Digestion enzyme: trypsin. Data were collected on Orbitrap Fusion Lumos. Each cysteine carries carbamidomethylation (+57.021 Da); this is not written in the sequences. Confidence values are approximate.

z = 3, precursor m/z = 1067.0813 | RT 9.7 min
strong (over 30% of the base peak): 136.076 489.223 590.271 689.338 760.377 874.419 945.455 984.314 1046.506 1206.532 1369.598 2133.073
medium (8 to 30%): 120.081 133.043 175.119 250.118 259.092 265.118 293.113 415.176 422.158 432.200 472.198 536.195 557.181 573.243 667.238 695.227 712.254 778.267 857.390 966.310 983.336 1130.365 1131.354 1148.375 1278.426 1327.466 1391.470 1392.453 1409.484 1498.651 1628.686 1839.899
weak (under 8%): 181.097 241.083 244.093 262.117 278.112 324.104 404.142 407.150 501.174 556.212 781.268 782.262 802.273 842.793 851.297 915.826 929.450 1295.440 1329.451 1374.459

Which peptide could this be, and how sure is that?
  QDSEDHSSDM(+15.99)FNYEEYCTANAVTGPCR | 99%

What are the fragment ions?
y1	175.119
y3	432.200
y4	489.223
y5	590.271
y6	689.338
y7	760.377
y8	874.419
y9	945.455
y10	1046.506
y11	1206.532
y12	1369.598
y13	1498.651
b2	244.093
b6	712.254
b9++	501.174
b10	1148.375
b11	1295.440
b12	1409.484
b14++	851.297
b15++	915.826
y3-NH3	415.176
y4-NH3	472.198
y5-NH3	573.243
y8-NH3	857.390
b5-H2O	557.181
b6-NH3	695.227
b7-H2O	781.268
b7-NH3	782.262
b9-H2O	983.336
b9-NH3	984.314
b10-H2O	1130.365
b10-NH3	1131.354
b11-NH3	1278.426
b12-H2O	1391.470
b12-NH3	1392.453
b13-NH3++	778.267
b14-NH3++	842.793
internal EE-H2O	241.083
internal NY-CO	250.118
internal EE	259.092
internal FN	262.117
internal YE-CO	265.118
internal NY	278.112
internal YE	293.113
internal YC	324.104
internal YEE-H2O	404.142
internal YEE	422.158
internal NYEE	536.195
imm F	120.081
imm C(cam)	133.043
imm Y	136.076

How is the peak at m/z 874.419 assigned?
m/z 874.419 is identified as y8, representing the last 8 residues (NAVTGPCR), charge 1+.

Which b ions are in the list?
b2, b6, b9, b10, b11, b12, b14 and b15.

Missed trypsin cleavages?
No missed sites.